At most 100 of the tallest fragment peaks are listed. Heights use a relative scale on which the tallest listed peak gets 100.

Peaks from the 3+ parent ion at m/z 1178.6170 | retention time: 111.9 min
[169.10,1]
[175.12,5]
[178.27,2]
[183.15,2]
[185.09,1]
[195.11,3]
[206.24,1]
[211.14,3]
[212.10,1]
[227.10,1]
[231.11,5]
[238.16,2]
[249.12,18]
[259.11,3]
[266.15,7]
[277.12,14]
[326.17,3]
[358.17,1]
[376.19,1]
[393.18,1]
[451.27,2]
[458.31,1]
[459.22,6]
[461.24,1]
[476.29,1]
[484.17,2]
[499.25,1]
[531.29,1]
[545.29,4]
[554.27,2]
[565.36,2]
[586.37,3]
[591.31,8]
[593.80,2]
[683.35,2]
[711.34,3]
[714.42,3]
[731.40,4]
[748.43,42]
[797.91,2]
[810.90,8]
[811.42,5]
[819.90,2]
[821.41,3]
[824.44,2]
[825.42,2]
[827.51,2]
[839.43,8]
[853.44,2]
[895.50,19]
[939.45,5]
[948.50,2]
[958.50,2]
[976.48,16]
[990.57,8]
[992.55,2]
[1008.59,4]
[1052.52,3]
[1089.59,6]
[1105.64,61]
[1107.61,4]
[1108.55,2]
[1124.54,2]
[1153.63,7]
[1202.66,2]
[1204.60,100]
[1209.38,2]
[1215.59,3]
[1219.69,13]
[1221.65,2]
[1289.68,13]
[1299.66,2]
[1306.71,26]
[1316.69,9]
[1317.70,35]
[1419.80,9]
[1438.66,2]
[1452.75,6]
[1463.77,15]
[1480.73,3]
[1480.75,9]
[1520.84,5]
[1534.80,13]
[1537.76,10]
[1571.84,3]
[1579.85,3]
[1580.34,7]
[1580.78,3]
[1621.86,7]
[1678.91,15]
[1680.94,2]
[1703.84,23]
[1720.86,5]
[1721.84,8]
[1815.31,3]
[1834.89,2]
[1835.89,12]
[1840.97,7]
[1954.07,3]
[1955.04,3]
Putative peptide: EFVPPAPIDFTHIDIYGTTISNPLFPSLYLR
Posterior probability: 0.99
Modifications: none
Formula: C169H249N37O46
Monoisotopic mass: 3532.8282 Da
Mass error: +0.3 ppm
Explained intensity: 42%
Backbone bonds with an ion: 15 of 30
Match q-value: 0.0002
Precursor neutral mass: 3532.829 Da
Order not fixed by the main ion series: E1-F2, P4-D14, I15-Y16, P26-L28, Y29-L30
Fragment annotation: 1105.64 y9+; 748.43 y6+; 1306.71 y11+; 895.50 y7+; 249.12 a2+; 1678.91 y15+; 277.12 b2+; 1289.68 y11-NH3+; 1219.69 y10+; 1419.80 y12+; 990.57 y8-H2O+; 591.31 internal PPAPID; 266.15 internal PPA; 1580.34 y28++ 13C; 1621.86 y14+; 1520.84 y13+; 175.12 y1+; 1008.59 y8+; 731.40 y6-NH3+; 711.34 internal PIDFTH; 259.11 b2-H2O+; 1955.04 y17+; 1579.85 y28++; 326.17 internal PID; 1202.66 y10-NH3+; 451.27 y3+; 376.19 b3+; 476.29 internal PPAPI; 358.17 b3-H2O+; 461.24 internal PSLY

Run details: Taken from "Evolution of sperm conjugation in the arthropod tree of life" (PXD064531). Sample conditions: organism: Cuerna striata; material: spermatostyles (pooled from several males); extract: SDS-PAGE gel slice, in-gel tryptic digest; fraction: gel slice 3. For digestion, trypsin was used. Spectrometer: Orbitrap Fusion Lumos.